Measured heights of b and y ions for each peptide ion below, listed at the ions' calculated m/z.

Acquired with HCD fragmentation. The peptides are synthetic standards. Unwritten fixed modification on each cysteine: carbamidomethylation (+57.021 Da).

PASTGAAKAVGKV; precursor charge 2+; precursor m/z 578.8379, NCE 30
BEGIN PEAKS
- 169.097;670 (b2)
- 246.181;90 (y2)
- 256.129;410 (b3)
- 303.203;280 (y3)
- 357.177;160 (b4)
- 402.271;100 (y4)
- 414.198;50 (b5)
- 451.277;50 (y10(2+))
- 473.308;140 (y5)
- 485.235;50 (b6)
- 494.793;400 (y11(2+))
- 520.298;1000 (b12(2+))
- 530.311;360 (y12(2+))
- 556.273;50 (b7)
- 601.403;70 (y6)
- 672.440;140 (y7)
- 684.367;50 (b8)
- 743.477;60 (y8)
- 755.405;140 (b9)
- 800.499;440 (y9)
- 854.473;240 (b10)
- 901.547;260 (y10)
- 911.495;120 (b11)
- 988.579;750 (y11)
- 1059.616;260 (y12)
END PEAKS

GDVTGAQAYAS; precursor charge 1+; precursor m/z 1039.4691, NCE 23
BEGIN PEAKS
- 340.150;20 (y3)
- 373.172;50 (b4)
- 430.193;30 (b5)
- 501.230;180 (b6)
- 539.246;250 (y5)
- 610.283;40 (y6)
- 629.289;400 (b7)
- 667.305;70 (y7)
- 700.326;970 (b8)
- 768.352;110 (y8)
- 863.389;990 (b9)
- 867.421;20 (y9)
- 934.427;1000 (b10)
END PEAKS

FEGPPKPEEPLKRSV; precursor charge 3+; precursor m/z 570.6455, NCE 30
BEGIN PEAKS
- 118.086;40 (y1)
- 277.118;270 (b2)
- 334.140;70 (b3)
- 350.229;260 (y6(2+))
- 361.219;20 (y3)
- 414.751;60 (y7(2+))
- 479.272;100 (y8(2+))
- 489.314;60 (y4)
- 527.798;130 (y9(2+))
- 591.846;40 (y10(2+))
- 602.398;30 (y5)
- 640.372;220 (y11(2+))
- 656.340;20 (b6)
- 688.898;260 (y12(2+))
- 699.451;130 (y6)
- 717.409;1000 (y13(2+))
- 753.409;30 (b13(2+))
- 781.930;190 (y14(2+))
- 828.494;30 (y7)
- 882.436;50 (b8)
- 1011.478;50 (b9)
- 1054.589;190 (y9)
- 1182.684;20 (y10)
- 1279.737;30 (y11)
END PEAKS

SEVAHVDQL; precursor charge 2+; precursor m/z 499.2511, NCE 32
BEGIN PEAKS
- 132.102;300 (y1)
- 217.082;1000 (b2)
- 260.160;40 (y2)
- 316.150;80 (b3)
- 369.674;30 (b7(2+))
- 387.187;30 (b4)
- 391.214;20 (y7(2+))
- 524.246;290 (b5)
- 611.315;130 (y5)
- 623.315;200 (b6)
- 682.352;120 (y6)
- 738.342;390 (b7)
- 781.420;250 (y7)
- 866.400;200 (b8)
- 910.463;20 (y8)
END PEAKS

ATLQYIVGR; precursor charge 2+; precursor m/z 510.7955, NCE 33
BEGIN PEAKS
- 173.092;160 (b2)
- 175.119;60 (y1)
- 232.140;150 (y2)
- 286.176;10 (b3)
- 331.209;200 (y3)
- 368.211;20 (y6(2+))
- 414.235;30 (b4)
- 424.753;20 (y7(2+))
- 444.293;350 (y4)
- 577.298;20 (b5)
- 607.356;1000 (y5)
- 735.415;650 (y6)
- 848.499;320 (y7)
- 949.547;20 (y8)
END PEAKS

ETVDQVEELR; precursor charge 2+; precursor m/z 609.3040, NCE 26
BEGIN PEAKS
- 175.119;189 (y1)
- 231.098;162 (b2)
- 288.203;162 (y2)
- 330.166;54 (b3)
- 387.211;27 (y6(2+))
- 417.246;216 (y3)
- 444.725;54 (y7(2+))
- 494.259;54 (y8(2+))
- 544.783;27 (y9(2+))
- 546.288;811 (y4)
- 645.357;703 (y5)
- 773.415;324 (y6)
- 888.442;1000 (y7)
- 987.511;459 (y8)
END PEAKS

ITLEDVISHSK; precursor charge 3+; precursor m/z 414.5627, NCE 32
BEGIN PEAKS
- 147.113;40 (y1)
- 186.106;10 (y3(2+))
- 215.139;1000 (b2)
- 229.622;20 (y4(2+))
- 234.145;230 (y2)
- 286.164;30 (y5(2+))
- 335.698;20 (y6(2+))
- 371.204;350 (y3)
- 393.211;20 (y7(2+))
- 457.733;40 (y8(2+))
- 458.236;880 (y4)
- 514.275;60 (y9(2+))
- 564.798;20 (y10(2+))
- 571.320;550 (y5)
- 670.388;220 (y6)
- 785.415;460 (y7)
- 914.458;510 (y8)
- 1027.542;20 (y9)
END PEAKS